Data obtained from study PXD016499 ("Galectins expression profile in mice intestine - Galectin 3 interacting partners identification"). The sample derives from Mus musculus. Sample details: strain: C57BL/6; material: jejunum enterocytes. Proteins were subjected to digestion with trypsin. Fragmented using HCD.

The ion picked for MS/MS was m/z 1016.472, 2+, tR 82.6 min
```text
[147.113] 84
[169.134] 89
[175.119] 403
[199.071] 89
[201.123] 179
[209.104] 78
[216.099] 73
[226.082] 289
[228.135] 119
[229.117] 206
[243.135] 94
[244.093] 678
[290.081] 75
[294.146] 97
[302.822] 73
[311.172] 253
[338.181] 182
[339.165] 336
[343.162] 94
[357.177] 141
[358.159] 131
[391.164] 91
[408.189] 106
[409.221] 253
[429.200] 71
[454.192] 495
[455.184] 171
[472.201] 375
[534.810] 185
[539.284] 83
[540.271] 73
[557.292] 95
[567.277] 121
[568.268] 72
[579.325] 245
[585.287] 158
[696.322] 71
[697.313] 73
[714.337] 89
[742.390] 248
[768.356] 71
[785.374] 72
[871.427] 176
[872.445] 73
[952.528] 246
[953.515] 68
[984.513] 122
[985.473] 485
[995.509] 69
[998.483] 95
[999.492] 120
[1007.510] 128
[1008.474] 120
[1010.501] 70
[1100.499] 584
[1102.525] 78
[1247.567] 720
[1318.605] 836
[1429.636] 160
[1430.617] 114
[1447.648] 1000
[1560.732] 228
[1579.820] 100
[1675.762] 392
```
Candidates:
* ENIDIEAFDNEYGLAYR 99%
Modifications: none
Formula: C90H130N22O32
Neutral mass: 2030.929 Da
What each peak is: 175.119 -> y1, 201.123 -> internal ID-CO, 216.099 -> a2, 226.082 -> b2-H2O, 228.135 -> internal NI, 229.117 -> internal ID, 243.135 -> internal IE, 244.093 -> b2, 338.181 -> y2, 339.165 -> b3-H2O, 343.162 -> internal NID, 357.177 -> b3, 358.159 -> internal DIE, 409.221 -> y3, 429.200 -> internal DIEA, 454.192 -> b4-H2O, 472.201 -> b4, 557.292 -> a5, 567.277 -> b5-H2O, 579.325 -> y5, 585.287 -> b5, 696.322 -> b6-H2O, 714.337 -> b6, 742.390 -> y6, 785.374 -> b7, 871.427 -> y7, 985.473 -> y8, 1100.499 -> y9, 1247.567 -> y10, 1318.605 -> y11, 1429.636 -> y12-H2O, 1430.617 -> y12-NH3, 1447.648 -> y12, 1560.732 -> y13, 1675.762 -> y14